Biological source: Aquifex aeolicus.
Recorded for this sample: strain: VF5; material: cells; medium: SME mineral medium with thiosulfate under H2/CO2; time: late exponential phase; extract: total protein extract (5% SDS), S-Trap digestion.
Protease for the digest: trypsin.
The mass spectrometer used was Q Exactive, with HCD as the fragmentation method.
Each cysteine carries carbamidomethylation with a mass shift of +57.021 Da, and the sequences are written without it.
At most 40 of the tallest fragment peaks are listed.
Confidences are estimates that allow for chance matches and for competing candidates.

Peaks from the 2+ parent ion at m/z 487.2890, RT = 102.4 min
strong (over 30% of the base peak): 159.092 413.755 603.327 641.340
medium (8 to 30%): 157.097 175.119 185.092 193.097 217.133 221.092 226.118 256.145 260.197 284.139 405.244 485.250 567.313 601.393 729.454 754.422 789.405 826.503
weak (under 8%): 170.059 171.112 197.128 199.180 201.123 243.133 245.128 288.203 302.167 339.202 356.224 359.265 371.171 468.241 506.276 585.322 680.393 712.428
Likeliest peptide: FPQIEVIK, near certain
Modifications: none
Formula: C47H76N10O12
Monoisotopic mass: 972.5644 Da
Precursor mass error: -1.0 ppm
Bonds covered: 5 of 7
From protein: Uncharacterized protein aq_376 (aq_376, O66698)
Measured neutral mass: 972.563 Da
Specificity: one end was not made by the enzyme
Order not fixed by the main ion series: I4-E5, I7-K8
Identified fragments: 217.133 is a_2 | 245.128 is b_2 | 260.197 is y_2 | 339.202 is int. PQI | 356.224 is y_6-H2O 2+ | 359.265 is y_3 | 405.244 is y_7-NH3 2+ | 413.755 is y_7 2+ | 567.313 is int. PQIEV | 601.393 is y_5 | 680.393 is int. PQIEVI | 712.428 is y_6-NH3 | 729.454 is y_6 | 826.503 is y_7